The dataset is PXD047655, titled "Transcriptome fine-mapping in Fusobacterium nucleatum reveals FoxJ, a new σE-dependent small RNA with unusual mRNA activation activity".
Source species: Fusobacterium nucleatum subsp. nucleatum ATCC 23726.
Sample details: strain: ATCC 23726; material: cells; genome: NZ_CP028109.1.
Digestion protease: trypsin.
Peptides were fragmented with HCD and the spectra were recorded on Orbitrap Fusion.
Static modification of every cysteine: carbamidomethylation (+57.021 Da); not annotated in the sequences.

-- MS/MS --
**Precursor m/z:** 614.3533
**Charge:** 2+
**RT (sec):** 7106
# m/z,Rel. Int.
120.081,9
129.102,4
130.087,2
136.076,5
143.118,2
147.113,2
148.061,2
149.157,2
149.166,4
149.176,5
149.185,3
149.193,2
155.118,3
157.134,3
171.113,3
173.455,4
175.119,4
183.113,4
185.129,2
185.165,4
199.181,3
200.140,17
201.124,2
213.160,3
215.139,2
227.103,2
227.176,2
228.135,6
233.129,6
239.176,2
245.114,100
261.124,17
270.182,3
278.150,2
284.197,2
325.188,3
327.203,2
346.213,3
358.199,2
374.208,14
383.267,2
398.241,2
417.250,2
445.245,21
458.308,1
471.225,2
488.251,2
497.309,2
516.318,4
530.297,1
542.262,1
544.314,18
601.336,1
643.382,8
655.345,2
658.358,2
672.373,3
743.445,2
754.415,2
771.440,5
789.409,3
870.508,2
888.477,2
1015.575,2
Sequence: NLPYIAVVIPE
Match probability: 0.99
Modifications: none
Monoisotopic mass: 1226.6911 Da
Bonds covered: 9 of 10
Measured neutral mass: 1226.692 Da
Residues the ladder does not order: N1-L2
Peak annotations: 136.076 (Imm-Y); 143.118 (int(AV-28)); 148.061 (y1); 157.134 (int(IA-28)); 171.113 (int(AV)); 185.129 (int(IA)); 185.165 (int(VI-28)); 200.140 (a2); 213.160 (int(VI)); 227.103 (y2-18); 228.135 (b2); 233.129 (int(PY-28)); 245.114 (y2); 261.124 (int(PY)); 270.182 (int(AVV)); 284.197 (int(IAV)); 325.188 (b3); 358.199 (y3); 374.208 (int(LPY)); 383.267 (int(IAVV)); 445.245 (int(PYIA)); 471.225 (b4-17); 488.251 (b4); 544.314 (int(PYIAV)); 601.336 (b5); 643.382 (int(PYIAVV)); 655.345 (b6-17); 672.373 (b6); 743.445 (a7); 754.415 (b7-17); 771.440 (b7); 870.508 (b8)